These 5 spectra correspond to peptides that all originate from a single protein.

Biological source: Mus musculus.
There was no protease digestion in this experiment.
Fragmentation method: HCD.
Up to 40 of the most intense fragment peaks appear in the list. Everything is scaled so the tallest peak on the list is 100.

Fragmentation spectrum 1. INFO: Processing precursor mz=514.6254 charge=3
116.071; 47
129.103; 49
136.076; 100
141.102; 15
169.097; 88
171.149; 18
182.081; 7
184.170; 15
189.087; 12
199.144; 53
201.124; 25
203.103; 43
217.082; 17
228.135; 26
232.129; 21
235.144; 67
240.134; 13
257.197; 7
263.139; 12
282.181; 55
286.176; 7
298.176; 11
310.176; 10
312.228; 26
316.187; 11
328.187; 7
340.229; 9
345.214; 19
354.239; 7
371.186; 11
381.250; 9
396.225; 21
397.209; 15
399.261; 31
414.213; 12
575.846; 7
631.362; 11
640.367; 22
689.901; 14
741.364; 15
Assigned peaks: [(136.076, "imm(Y)"), (235.144, "a2"), (640.367, "y10^2"), (689.901, "y11^2"), (263.139, "b2"), (631.362, "y10-18^2"), (310.176, "y2"), (340.229, "y5^2"), (575.846, "y9^2"), (182.081, "y1")]
Plausible peptides:
- YVEKVDELKKKY (confidence 0.99)

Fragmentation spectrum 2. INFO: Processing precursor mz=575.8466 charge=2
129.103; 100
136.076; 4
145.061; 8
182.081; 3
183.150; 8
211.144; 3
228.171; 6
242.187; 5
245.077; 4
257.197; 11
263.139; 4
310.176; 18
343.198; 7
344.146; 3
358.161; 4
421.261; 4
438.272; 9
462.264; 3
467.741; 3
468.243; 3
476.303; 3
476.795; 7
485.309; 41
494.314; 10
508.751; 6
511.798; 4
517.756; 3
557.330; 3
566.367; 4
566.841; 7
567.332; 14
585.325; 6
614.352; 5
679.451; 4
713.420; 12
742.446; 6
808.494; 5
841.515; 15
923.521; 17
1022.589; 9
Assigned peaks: [(485.309, "b8^2"), (310.176, "y2"), (923.521, "y7"), (841.515, "b7"), (567.332, "parent-17^2"), (713.420, "b6"), (257.197, "internal KK"), (1022.589, "y8"), (438.272, "y3"), (566.841, "parent-18^2"), (476.795, "b8-17^2"), (343.198, "b3"), (585.325, "b5"), (228.171, "b2"), (242.187, "internal LK"), (808.494, "y6"), (566.367, "y4"), (511.798, "y8^2"), (136.076, "imm(Y)"), (679.451, "y5"), (245.077, "internal DE"), (358.161, "internal DEL"), (421.261, "b7^2"), (211.144, "b2-17"), (462.264, "y7^2"), (344.146, "internal VDE"), (557.330, "a5"), (182.081, "y1"), (476.303, "b8-18^2")]
Plausible peptides:
- KVDELKKKY (confidence 0.99)

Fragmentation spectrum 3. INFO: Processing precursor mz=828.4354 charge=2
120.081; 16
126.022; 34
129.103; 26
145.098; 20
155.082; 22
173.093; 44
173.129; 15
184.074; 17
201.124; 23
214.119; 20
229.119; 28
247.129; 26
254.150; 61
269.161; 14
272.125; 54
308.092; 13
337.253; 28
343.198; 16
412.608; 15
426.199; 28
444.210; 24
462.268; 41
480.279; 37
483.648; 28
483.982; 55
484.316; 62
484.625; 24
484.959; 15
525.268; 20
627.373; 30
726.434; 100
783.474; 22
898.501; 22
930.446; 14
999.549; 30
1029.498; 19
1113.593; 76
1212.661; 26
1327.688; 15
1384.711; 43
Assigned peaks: [(1113.593, "y10"), (254.150, "b3-18"), (272.125, "internal VGD"), (173.093, "b2"), (1384.711, "y13"), (999.549, "y9"), (627.373, "y6"), (426.199, "b5-18"), (229.119, "y2-18"), (247.129, "y2"), (1212.661, "y11"), (444.210, "b5"), (201.124, "internal TV"), (155.082, "b2-18"), (783.474, "y7"), (898.501, "y8"), (145.098, "a2"), (525.268, "b6-18"), (214.119, "internal VN"), (1029.498, "b10"), (1327.688, "y12"), (173.129, "internal TV-28")]
Plausible peptides:
- ATVGDVNTDRPGLLDL (confidence 0.99)

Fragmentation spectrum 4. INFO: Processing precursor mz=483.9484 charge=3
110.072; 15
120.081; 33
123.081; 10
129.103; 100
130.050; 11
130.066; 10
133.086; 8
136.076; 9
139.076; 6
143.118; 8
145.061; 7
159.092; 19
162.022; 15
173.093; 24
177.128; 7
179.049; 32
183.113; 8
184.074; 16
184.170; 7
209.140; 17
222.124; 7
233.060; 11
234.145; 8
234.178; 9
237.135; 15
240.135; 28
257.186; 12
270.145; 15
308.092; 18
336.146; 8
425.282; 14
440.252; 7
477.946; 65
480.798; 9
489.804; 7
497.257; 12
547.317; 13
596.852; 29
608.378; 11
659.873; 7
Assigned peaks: [(477.946, "parent-18^3"), (596.852, "y10^2"), (240.135, "b2-18"), (425.282, "y7^2"), (547.317, "y9^2"), (608.378, "y5"), (480.798, "y8-18^2"), (136.076, "imm(Y)"), (659.873, "b11^2"), (489.804, "y8^2")]
Plausible peptides:
- EKVDELKKKYGI (confidence 0.99)

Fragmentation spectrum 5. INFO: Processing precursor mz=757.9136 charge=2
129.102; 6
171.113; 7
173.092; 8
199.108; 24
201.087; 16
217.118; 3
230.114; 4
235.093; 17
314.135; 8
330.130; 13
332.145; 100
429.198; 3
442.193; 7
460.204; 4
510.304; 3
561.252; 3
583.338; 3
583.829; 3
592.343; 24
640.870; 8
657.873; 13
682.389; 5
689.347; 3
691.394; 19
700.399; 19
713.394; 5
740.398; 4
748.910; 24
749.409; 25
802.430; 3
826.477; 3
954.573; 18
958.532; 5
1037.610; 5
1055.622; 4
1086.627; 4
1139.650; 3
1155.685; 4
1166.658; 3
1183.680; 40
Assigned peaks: [(332.145, "y3"), (1183.680, "b10"), (749.409, "parent-18^2 iso1"), (592.343, "b10^2"), (748.910, "parent-18^2"), (199.108, "internal PT"), (691.394, "b12^2"), (954.573, "b8"), (235.093, "y2"), (201.087, "b2"), (330.130, "b3"), (657.873, "y11^2"), (173.092, "a2"), (640.870, "b11^2"), (314.135, "y3-18"), (171.113, "internal PT-28"), (442.193, "y4-18"), (713.394, "b6"), (958.532, "y8"), (682.389, "b12-18^2"), (1037.610, "b9-18"), (460.204, "y4"), (1155.685, "a10"), (230.114, "internal TQ"), (1055.622, "b9"), (1086.627, "y9"), (689.347, "y6"), (429.198, "b4"), (583.829, "b10-17^2"), (826.477, "b7"), (561.252, "y5"), (583.338, "b10-18^2"), (802.430, "y7"), (1166.658, "b10-17")]
Plausible peptides:
- AEEVKRLKTQPTD (confidence 0.99)

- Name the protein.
  Acyl-CoA-binding protein (Dbi, P31786).

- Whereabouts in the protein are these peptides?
  AEEVKRLKTQPTD (10-22), ATVGDVNTDRPGLLDL (35-50), YVEKVDELKKKY (74-85), EKVDELKKKYGI (76-87), KVDELKKKY (77-85).

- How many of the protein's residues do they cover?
  Residue count: 43 covered of 87 total (49%).